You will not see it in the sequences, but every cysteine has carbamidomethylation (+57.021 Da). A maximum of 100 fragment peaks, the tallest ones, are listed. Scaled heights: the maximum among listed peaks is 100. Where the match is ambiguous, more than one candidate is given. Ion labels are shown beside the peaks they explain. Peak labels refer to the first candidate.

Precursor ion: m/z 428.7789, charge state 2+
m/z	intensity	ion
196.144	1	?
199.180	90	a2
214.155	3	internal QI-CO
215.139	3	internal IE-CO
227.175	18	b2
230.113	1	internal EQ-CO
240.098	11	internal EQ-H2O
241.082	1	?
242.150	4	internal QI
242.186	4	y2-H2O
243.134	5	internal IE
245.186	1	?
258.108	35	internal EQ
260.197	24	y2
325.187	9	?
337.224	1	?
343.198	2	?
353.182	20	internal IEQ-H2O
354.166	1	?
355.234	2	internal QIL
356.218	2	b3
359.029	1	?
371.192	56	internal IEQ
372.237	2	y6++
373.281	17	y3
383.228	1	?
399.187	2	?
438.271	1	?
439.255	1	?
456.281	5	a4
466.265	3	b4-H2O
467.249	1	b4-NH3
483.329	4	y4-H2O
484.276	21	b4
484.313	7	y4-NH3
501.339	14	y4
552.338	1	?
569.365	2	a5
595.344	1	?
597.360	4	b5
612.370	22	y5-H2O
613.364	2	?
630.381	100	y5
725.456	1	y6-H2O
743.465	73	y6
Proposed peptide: IIEQILK (0.99)
Chemical formula: C40H73N9O11 | Calculated mass: 855.5430 Da | Bonds covered: 5 of 6 | Protein: Uncharacterized protein (CTHT_0052320, G0SDM6) | Protein positions: 125-131 | Observed mass: 855.543 Da | Residues the ladder does not order: L6-K7

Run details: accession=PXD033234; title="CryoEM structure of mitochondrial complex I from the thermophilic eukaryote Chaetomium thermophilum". Sample source (organism): Thermochaetoides thermophila. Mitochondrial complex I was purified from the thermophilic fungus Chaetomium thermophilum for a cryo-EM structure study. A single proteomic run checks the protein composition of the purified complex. Experimental condition: material: purified mitochondrial complex I. Peptides were generated by digestion with trypsin. These are HCD spectra acquired on Orbitrap Fusion Lumos.